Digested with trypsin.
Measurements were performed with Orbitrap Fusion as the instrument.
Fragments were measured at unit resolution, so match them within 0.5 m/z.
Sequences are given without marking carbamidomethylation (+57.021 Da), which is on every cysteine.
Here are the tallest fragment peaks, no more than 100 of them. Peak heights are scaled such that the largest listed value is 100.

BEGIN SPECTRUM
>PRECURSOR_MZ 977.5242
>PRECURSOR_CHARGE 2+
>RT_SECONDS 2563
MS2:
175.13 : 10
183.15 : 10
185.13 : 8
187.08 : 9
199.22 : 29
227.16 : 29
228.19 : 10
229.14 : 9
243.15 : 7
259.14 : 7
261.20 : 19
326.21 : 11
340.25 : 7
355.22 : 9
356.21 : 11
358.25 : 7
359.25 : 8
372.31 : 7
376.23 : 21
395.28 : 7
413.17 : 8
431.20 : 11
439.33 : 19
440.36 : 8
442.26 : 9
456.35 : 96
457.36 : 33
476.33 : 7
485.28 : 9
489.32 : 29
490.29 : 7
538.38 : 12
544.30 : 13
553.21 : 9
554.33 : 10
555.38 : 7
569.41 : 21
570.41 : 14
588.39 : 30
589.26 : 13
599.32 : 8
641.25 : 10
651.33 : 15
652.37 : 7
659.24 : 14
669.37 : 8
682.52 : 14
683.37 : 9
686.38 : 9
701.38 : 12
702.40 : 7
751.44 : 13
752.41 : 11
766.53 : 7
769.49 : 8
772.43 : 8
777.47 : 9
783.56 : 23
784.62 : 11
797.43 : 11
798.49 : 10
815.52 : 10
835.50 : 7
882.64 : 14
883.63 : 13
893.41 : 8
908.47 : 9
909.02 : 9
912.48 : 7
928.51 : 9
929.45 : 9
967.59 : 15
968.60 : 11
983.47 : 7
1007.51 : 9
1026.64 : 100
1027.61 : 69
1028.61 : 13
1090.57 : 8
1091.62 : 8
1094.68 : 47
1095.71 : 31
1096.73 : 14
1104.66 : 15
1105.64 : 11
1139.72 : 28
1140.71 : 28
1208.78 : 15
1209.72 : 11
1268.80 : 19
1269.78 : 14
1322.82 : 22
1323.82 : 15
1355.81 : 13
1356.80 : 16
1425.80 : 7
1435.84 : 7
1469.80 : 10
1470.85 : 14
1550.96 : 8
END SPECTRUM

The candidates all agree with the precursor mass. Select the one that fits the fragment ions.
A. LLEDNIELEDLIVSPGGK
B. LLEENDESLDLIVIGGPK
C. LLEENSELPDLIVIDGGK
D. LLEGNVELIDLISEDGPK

C, peptide LLEENSELPDLIVIDGGK.

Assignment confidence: firm, 99%
Identified fragments:
| m/z | ion |
|---|---|
| 261.20 | y3 +GGK |
| 376.23 | y4 +D |
| 489.32 | y5 +I |
| 588.39 | y6 +V |
| 701.38 | y7 +I |
| 929.45 | y9 +DL |
| 1026.64 | y10 +P |
| 1139.72 | y11 +L |
| 1268.80 | y12 +E |
| 1355.81 | y13 +S |
| 1469.80 | y14 +N |
| 227.16 | b2 +LL |
| 356.21 | b3 +E |
| 485.28 | b4 +E |
| 599.32 | b5 +N |
| 686.38 | b6 +S |
| 815.52 | b7 +E |
| 928.51 | b8 +L |
| 1140.71 | b10 +PD |
| 243.15 | y3-H2O |
| 358.25 | y4-H2O |
| 359.25 | y4-NH3 |
| 456.35 | y9-H2O^2+ |
| 669.37 | b6-NH3 |
| 797.43 | b7-H2O |
| 1007.51 | b9-H2O |
| 199.22 | a2 |
| 1550.96 | a14 |
| 490.29 | y5 13C |
| 589.26 | y6 13C |
| 1027.61 | y10 13C |
| 1269.78 | y12 13C |